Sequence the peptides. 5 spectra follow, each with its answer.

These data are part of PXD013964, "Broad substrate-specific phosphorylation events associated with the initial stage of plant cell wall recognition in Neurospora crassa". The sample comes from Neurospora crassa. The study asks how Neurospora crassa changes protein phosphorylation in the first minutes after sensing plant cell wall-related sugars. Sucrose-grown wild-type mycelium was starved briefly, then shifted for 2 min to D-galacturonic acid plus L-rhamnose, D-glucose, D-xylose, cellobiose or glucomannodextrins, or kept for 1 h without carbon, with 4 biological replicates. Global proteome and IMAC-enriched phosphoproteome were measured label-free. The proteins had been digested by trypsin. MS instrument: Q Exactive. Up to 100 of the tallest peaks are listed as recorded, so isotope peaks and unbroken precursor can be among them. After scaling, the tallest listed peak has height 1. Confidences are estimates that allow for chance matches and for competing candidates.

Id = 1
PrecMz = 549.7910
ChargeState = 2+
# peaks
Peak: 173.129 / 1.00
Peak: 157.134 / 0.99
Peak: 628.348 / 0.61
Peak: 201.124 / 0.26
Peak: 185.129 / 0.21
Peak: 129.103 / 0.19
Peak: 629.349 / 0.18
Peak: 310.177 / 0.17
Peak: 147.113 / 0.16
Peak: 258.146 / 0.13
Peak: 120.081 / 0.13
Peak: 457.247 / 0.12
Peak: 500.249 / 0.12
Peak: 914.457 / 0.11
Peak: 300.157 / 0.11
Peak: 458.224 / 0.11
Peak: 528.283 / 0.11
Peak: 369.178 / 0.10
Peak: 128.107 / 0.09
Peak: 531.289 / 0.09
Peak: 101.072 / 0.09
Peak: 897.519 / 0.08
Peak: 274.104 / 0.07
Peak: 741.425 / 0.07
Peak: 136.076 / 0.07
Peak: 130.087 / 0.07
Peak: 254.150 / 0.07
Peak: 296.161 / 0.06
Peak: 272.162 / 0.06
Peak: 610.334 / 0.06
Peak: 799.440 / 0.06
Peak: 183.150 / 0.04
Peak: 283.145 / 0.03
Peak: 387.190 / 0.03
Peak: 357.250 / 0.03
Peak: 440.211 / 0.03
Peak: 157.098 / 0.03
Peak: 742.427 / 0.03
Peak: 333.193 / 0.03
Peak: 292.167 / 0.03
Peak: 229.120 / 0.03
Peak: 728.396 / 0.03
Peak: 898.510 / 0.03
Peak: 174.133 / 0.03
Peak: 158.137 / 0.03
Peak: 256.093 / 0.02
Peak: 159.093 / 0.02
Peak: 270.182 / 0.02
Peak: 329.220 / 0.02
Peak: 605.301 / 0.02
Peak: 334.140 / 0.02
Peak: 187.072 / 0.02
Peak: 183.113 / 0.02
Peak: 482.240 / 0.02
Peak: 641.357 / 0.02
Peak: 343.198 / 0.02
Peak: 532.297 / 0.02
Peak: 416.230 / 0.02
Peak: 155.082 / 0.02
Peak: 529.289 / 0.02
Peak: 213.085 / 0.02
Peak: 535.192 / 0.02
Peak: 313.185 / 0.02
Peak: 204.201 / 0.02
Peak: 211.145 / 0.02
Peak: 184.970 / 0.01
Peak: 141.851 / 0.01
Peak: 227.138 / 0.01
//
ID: AIDASLAFYK, fairly confident, 90%
Mods: none; Theoretical neutral mass: 1097.5757 Da; Observed mass: 1097.567 Da
Fragment assignments: 120.081 [imm F], 129.103 [y1-H2O], 130.087 [y1-NH3], 136.076 [imm Y], 147.113 [y1], 157.134 [a2], 158.137 [a2 isotope], 173.129 [SL-CO internal], 174.133 [SL-CO internal isotope], 183.113 [SL-H2O internal], 185.129 [b2], 187.072 [DA internal], 201.124 [SL internal], 229.120 [ID internal], 256.093 [DAS-H2O internal], 272.162 [a3], 274.104 [DAS internal], 292.167 [y2-H2O], 300.157 [b3], 310.177 [y2], 343.198 [ASLA internal], 387.190 [IDAS internal], 440.211 [b5-H2O], 457.247 [y3], 458.224 [b5], 528.283 [y4], 529.289 [y4 isotope], 641.357 [y5], 728.396 [y6], 799.440 [y7], 914.457 [y8]

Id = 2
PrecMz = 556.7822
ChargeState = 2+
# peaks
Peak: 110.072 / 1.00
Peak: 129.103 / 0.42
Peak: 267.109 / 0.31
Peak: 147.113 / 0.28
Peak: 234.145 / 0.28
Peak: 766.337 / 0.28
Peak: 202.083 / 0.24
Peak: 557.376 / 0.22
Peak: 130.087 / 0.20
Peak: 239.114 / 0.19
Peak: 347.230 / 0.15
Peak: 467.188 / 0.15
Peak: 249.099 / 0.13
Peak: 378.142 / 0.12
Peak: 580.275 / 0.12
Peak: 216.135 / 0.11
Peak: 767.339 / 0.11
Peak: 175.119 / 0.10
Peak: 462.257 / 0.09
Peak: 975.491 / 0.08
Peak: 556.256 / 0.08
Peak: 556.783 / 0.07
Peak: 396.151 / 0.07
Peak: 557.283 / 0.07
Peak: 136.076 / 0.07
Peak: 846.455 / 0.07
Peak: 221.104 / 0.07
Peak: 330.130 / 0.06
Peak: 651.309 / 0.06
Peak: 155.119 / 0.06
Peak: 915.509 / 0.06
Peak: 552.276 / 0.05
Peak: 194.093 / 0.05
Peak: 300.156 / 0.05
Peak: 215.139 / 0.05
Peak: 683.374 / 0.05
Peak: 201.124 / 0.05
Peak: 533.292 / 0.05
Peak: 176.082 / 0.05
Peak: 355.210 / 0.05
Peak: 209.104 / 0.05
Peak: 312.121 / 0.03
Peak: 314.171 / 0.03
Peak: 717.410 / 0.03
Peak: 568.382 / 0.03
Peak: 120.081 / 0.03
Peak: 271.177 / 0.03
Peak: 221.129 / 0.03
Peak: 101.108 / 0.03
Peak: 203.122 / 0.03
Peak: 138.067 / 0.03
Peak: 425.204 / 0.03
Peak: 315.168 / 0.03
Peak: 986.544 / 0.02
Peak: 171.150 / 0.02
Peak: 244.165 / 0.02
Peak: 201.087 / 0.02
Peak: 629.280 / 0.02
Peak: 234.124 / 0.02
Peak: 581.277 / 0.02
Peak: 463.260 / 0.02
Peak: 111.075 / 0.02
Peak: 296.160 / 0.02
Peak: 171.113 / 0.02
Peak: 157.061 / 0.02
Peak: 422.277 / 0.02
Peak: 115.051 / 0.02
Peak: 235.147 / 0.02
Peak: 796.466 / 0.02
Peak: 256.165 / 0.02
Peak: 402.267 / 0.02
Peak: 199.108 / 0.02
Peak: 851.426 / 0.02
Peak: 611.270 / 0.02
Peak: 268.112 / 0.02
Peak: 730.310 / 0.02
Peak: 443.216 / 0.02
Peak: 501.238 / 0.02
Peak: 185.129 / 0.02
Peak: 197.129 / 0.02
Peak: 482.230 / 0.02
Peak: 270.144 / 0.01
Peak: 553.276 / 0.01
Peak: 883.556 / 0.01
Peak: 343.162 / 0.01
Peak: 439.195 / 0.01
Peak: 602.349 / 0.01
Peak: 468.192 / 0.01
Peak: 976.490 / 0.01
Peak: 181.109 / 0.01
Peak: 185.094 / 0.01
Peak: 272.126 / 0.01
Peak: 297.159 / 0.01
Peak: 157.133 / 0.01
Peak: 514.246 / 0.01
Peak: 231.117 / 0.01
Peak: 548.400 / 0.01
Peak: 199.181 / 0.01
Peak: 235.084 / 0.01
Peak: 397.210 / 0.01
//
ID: HEEALADLSK, confident, 99%
Mods: none; Theoretical neutral mass: 1111.5510 Da; Observed mass: 1111.550 Da
Fragment assignments: 101.108 [imm K], 110.072 [imm H], 111.075 [imm H isotope], 129.103 [y1-H2O], 130.087 [y1-NH3], 147.113 [y1], 157.133 [AL-CO internal], 185.129 [AL internal], 201.087 [EA internal], 201.124 [LS internal], 216.135 [y2-H2O], 234.145 [y2], 235.147 [y2 isotope], 239.114 [a2], 249.099 [b2-H2O], 256.165 [ALA internal], 267.109 [b2], 268.112 [b2 isotope], 296.160 [EAL-H2O internal], 300.156 [LAD internal], 312.121 [EEA-H2O internal], 314.171 [EAL internal], 330.130 [EEA internal], 347.230 [y3], 378.142 [b3-H2O], 396.151 [b3], 439.195 [a4], 443.216 [EEAL internal], 462.257 [y4], 463.260 [y4 isotope], 467.188 [b4], 468.192 [b4 isotope], 533.292 [y5], 552.276 [a5], 553.276 [a5 isotope], 556.783 [p^2], 557.283 [p^2 isotope], 580.275 [b5], 581.277 [b5 isotope], 651.309 [b6], 717.410 [y7], 766.337 [b7], 767.339 [b7 isotope], 846.455 [y8], 975.491 [y9], 976.490 [y9 isotope]

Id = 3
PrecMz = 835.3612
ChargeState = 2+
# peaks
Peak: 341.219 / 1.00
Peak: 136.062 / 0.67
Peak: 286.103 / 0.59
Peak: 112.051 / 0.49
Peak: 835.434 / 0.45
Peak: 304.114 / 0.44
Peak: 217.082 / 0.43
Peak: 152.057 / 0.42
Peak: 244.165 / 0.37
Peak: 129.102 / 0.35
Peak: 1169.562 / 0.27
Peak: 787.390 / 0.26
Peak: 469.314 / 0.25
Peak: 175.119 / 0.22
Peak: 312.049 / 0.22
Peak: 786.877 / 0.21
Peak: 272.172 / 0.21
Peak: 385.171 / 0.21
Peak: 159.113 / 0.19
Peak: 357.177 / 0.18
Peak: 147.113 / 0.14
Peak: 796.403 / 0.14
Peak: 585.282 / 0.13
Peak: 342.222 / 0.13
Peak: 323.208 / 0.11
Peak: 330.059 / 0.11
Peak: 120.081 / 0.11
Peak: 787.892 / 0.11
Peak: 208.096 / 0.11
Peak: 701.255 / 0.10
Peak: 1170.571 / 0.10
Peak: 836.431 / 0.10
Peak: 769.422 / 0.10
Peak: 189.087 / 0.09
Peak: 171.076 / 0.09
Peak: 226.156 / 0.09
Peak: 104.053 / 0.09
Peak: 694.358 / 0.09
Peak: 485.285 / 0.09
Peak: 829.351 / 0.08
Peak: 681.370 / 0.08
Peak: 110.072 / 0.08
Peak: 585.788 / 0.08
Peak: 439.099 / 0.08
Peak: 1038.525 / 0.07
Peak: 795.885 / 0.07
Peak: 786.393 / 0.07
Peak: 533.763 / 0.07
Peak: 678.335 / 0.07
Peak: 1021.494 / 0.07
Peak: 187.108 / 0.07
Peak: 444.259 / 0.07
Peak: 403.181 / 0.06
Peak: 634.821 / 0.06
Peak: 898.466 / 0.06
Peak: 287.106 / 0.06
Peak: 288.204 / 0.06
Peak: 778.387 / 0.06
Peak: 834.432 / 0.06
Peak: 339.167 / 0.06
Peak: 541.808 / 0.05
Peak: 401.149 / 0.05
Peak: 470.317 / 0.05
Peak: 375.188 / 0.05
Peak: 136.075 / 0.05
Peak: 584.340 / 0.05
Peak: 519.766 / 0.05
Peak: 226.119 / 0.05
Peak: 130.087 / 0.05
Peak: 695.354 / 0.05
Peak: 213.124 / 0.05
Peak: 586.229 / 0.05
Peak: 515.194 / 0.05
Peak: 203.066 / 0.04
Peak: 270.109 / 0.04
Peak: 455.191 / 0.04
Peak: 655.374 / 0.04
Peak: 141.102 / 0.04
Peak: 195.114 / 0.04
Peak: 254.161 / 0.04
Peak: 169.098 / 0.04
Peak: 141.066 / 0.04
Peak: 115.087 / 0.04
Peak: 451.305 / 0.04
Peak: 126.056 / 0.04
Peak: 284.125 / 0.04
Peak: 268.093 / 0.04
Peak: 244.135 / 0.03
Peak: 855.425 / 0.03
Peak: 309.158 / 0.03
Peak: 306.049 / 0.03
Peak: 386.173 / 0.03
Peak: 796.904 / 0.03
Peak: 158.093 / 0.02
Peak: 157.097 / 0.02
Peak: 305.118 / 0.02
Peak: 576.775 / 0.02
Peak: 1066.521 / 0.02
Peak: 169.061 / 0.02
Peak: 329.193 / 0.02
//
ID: TDSVMS(+79.97)AENADKPPK, confident, 99%
Mods: phosphorylation on S6; Theoretical neutral mass: 1668.7066 Da; Observed mass: 1668.708 Da
Fragment assignments: 104.053 [imm M], 129.102 [y1-H2O], 130.087 [y1-NH3], 147.113 [y1], 159.113 [SV-CO internal], 169.098 [SV-H2O internal], 187.108 [SV internal], 189.087 [a2], 195.114 [PP internal], 203.066 [DS internal], 217.082 [b2], 226.156 [y2-H2O], 244.165 [y2], 286.103 [b3-H2O], 287.106 [b3-H2O isotope], 304.114 [b3], 305.118 [b3 isotope], 323.208 [y3-H2O], 341.219 [y3], 342.222 [y3 isotope], 375.188 [a4], 385.171 [b4-H2O], 386.173 [b4-H2O isotope], 403.181 [b4], 451.305 [y4-H2O], 469.314 [y4], 470.317 [y4 isotope], 519.766 [y10-H3PO4^2], 584.340 [y5], 585.282 [y11-H3PO4^2], 585.788 [y11-H3PO4^2 isotope], 634.821 [y12-H3PO4^2], 655.374 [y6], 678.335 [y13-H3PO4^2], 769.422 [y7], 898.466 [y8], 1038.525 [y10-H3PO4], 1169.562 [y11-H3PO4], 1170.571 [y11-H3PO4 isotope]

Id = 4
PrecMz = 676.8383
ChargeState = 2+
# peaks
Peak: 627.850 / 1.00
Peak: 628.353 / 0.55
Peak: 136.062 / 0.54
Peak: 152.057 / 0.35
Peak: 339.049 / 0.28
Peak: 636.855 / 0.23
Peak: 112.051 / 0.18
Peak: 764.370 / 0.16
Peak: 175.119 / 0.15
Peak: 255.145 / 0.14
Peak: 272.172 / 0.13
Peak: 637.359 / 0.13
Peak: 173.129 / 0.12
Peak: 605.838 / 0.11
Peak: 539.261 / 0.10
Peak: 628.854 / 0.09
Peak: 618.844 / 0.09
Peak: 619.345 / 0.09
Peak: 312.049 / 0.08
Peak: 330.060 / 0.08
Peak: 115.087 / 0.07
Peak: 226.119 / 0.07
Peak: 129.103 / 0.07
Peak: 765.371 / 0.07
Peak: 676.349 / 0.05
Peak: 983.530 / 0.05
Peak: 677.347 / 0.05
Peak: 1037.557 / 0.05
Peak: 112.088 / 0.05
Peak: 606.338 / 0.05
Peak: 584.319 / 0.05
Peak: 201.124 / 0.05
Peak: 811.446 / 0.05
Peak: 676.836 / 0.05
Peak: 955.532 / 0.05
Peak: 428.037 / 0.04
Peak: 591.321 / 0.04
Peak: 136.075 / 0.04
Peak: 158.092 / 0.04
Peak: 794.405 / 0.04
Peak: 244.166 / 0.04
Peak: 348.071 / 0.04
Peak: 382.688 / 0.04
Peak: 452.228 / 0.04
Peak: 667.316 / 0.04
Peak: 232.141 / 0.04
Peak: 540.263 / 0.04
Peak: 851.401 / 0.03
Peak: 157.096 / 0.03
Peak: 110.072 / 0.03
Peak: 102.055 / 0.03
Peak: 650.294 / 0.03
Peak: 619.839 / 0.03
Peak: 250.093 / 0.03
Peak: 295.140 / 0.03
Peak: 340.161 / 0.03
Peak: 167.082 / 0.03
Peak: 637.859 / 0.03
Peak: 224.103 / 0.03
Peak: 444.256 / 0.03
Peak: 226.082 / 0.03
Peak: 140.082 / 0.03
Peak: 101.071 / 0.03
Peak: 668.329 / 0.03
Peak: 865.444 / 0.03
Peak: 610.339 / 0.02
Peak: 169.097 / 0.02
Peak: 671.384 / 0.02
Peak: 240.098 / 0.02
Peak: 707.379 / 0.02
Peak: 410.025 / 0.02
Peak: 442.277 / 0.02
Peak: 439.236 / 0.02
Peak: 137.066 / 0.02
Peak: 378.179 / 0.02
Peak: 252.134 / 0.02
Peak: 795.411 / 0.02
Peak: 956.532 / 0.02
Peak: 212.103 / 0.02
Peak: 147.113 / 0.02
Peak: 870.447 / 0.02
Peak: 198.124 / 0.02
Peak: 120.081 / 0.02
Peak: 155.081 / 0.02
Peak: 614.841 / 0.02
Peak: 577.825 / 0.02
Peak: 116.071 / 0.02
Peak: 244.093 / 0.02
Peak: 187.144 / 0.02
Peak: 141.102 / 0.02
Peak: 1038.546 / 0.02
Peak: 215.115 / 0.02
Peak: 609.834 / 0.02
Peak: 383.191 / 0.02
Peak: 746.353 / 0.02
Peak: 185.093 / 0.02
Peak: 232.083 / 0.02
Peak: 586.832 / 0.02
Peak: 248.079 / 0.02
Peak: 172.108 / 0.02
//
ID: TVSRAS(+79.97)QTGIPR, confident, 98%
Mods: phosphorylation on S6; Theoretical neutral mass: 1351.6609 Da; Observed mass: 1351.662 Da
Fragment assignments: 101.071 [imm Q], 112.088 [imm R-NH3], 158.092 [y1-NH3], 173.129 [a2], 175.119 [y1], 201.124 [b2], 255.145 [y2-NH3], 272.172 [y2], 442.277 [y4], 444.256 [b4], 584.319 [b6-H3PO4], 627.850 [p-H3PO4^2], 628.353 [p-H3PO4^2 isotope], 628.854 [p-H3PO4^2 2nd isotope], 668.329 [p-NH3^2], 671.384 [y6], 676.836 [p^2], 811.446 [y8-H3PO4], 870.447 [b9-H3PO4], 983.530 [b10-H3PO4]

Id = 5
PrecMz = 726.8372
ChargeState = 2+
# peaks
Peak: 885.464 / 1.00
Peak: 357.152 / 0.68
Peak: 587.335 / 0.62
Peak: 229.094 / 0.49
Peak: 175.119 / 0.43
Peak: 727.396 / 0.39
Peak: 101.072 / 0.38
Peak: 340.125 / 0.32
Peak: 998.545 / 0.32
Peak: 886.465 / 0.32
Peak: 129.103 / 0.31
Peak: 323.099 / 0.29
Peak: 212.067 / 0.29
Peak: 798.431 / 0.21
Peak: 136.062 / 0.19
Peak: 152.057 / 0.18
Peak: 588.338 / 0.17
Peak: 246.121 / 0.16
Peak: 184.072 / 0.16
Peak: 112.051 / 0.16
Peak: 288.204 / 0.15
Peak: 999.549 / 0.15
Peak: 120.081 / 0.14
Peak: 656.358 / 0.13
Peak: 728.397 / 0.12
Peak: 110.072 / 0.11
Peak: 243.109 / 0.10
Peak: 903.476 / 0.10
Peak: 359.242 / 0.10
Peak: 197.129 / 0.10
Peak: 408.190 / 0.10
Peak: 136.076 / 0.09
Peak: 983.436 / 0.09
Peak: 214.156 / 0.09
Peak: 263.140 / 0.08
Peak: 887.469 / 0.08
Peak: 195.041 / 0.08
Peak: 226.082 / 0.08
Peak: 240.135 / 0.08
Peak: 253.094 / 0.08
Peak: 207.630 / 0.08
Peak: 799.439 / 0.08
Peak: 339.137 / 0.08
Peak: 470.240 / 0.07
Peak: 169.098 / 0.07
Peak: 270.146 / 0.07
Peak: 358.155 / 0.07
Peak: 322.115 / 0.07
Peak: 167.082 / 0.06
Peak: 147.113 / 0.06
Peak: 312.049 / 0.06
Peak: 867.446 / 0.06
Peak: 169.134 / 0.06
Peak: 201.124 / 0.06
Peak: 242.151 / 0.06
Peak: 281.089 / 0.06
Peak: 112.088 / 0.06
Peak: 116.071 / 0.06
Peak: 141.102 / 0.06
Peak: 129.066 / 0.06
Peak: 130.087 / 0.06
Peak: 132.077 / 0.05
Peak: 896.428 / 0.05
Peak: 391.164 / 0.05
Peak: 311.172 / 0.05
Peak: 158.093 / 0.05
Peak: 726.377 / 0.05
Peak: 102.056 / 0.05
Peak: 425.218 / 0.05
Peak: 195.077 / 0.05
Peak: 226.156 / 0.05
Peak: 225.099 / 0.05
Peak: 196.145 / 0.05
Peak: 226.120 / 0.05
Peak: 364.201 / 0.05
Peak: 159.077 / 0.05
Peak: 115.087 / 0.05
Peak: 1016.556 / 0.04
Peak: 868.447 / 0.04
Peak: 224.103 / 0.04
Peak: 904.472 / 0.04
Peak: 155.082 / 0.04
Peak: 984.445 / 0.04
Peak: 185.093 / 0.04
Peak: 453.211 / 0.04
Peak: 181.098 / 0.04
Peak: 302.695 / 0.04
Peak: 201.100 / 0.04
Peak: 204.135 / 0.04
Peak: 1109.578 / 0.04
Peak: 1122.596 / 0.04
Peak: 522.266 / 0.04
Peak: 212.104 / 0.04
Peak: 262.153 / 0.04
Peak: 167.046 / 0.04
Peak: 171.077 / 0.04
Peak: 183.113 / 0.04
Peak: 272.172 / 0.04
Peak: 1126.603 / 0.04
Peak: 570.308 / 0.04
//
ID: NNQISAAS(+79.97)PMALR, confident, 98%
Mods: phosphorylation on S8; Theoretical neutral mass: 1451.6592 Da; Observed mass: 1451.660 Da
Fragment assignments: 101.072 [imm Q], 112.088 [imm R-NH3], 158.093 [y1-NH3], 159.077 [SA internal], 175.119 [y1], 183.113 [IS-H2O internal], 201.100 [a2], 201.124 [IS internal], 212.067 [b2-NH3], 214.156 [QI-CO internal], 229.094 [b2], 242.151 [QI internal], 243.109 [NQ internal], 288.204 [y2], 339.137 [b3-H2O], 340.125 [b3-NH3], 357.152 [b3], 358.155 [b3 isotope], 359.242 [y3], 364.201 [y7-H3PO4^2], 453.211 [b4-NH3], 470.240 [b4], 570.308 [y5-NH3], 587.335 [y5], 588.338 [y5 isotope], 656.358 [y6-H3PO4], 798.431 [y8-H3PO4], 799.439 [y8-H3PO4 isotope], 885.464 [y9-H3PO4], 886.465 [y9-H3PO4 isotope], 887.469 [y9-H3PO4 2nd isotope], 983.436 [y9], 984.445 [y9 isotope], 998.545 [y10-H3PO4], 999.549 [y10-H3PO4 isotope], 1126.603 [y11-H3PO4]